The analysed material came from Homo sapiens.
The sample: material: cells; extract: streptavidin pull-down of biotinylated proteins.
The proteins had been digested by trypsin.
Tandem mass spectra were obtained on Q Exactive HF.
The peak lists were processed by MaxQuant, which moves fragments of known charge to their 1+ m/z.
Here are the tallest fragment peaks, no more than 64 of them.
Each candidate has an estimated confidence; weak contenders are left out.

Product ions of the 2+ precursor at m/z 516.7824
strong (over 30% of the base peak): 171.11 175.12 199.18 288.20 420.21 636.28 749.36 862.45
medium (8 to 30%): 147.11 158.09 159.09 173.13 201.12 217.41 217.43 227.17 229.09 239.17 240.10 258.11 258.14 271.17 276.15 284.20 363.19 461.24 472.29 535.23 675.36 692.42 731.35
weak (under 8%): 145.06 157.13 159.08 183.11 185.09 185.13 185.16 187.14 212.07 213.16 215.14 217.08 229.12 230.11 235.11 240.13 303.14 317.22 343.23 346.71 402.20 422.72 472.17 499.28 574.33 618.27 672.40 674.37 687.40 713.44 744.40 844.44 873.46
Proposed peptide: GILLTDGSEK
Certainty: 99%
Also possible: -
PTMs: none; Chemical formula: C44H77N11O17; Calculated monoisotopic mass: 1031.5499 Da; Error: +0.3 ppm; Cleavages seen: 8 of 9; Protein match: SWI/SNF-related matrix-associated actin-dependent regulator of chromatin subfamily A member 2 (SMARCA2, P51531); Protein positions: 985-994; Observed mass: 1031.550 Da
Explained peaks: 636.28 y6 | 749.36 y7 | 862.45 y8 | 171.11 b2 | 420.21 y4 | 199.18 internal IL-CO | 284.20 b3 | 258.14 y2-H2O | 535.23 y5 | 147.11 y1 | 227.17 internal IL | 731.35 y7-H2O | 276.15 y2 | 363.19 y3 | 618.27 y6-H2O | 215.14 internal LT | 187.14 internal LT-CO | 844.44 y8-H2O | 217.08 internal TD | 402.20 y4-H2O | 422.72 y8-H2O++ | 145.06 internal GS